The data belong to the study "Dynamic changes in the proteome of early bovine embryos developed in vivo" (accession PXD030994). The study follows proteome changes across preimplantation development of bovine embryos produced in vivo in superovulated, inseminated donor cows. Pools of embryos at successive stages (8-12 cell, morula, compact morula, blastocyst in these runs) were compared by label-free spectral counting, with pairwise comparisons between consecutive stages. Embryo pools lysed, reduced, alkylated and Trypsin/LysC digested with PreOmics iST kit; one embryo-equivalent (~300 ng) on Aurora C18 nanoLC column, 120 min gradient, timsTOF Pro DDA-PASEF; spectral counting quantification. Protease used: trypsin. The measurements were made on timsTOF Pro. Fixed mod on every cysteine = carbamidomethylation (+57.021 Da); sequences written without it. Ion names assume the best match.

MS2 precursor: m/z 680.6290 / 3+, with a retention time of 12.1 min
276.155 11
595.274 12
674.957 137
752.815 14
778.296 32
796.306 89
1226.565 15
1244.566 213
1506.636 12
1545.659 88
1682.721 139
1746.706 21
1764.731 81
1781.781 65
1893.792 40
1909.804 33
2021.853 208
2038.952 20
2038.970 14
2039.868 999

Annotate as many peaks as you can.
m/z 276.155: y2
m/z 674.957: precursor-17^3
m/z 778.296: y6
m/z 796.306: b7
m/z 1226.565: y10-18
m/z 1244.566: y10
m/z 1506.636: b13
m/z 1545.659: y13
m/z 1682.721: y14
m/z 1746.706: b15-18
m/z 1764.731: b15
m/z 1781.781: y15
m/z 2039.868: precursor

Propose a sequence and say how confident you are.
1. EEVHGEDPVNRDEEEEK (prob. 99%)

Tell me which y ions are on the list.
y2, y6, y10, y13, y14 and y15.

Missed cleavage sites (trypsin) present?
Yes, 1: after R11.

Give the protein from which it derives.
GAGE domain-containing protein (A0A3Q1LUN0), residues 50 to 66.

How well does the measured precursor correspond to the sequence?
Calc. m/z 680.6311, error -3.1 ppm.